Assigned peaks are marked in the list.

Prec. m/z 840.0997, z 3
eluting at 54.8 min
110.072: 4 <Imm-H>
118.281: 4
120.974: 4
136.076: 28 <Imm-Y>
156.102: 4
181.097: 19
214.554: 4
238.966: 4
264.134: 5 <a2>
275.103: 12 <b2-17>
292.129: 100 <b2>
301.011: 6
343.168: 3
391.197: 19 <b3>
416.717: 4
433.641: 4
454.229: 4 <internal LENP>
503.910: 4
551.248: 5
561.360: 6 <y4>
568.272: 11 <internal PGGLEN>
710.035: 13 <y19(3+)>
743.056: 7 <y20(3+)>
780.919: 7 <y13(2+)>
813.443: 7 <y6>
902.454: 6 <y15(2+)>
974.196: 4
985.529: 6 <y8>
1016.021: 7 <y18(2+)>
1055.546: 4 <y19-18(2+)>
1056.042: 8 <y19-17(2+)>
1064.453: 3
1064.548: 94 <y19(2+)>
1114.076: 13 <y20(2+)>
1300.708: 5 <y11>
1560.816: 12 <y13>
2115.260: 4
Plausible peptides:
- YQVPGGLENPYTTLTAHDLTK[+72.0211]K: long shot, 35%
Neutral mass: 2517.277 Da

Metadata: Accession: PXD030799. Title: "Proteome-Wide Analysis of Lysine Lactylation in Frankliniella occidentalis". The sample derives from Frankliniella sp. BIOUG14947-G11. Experimental condition: material: whole insect; extract: anti-lactyllysine immunoaffinity enrichment. Digestion enzyme: trypsin. Note that the data were acquired on Q Exactive HF with HCD fragmentation.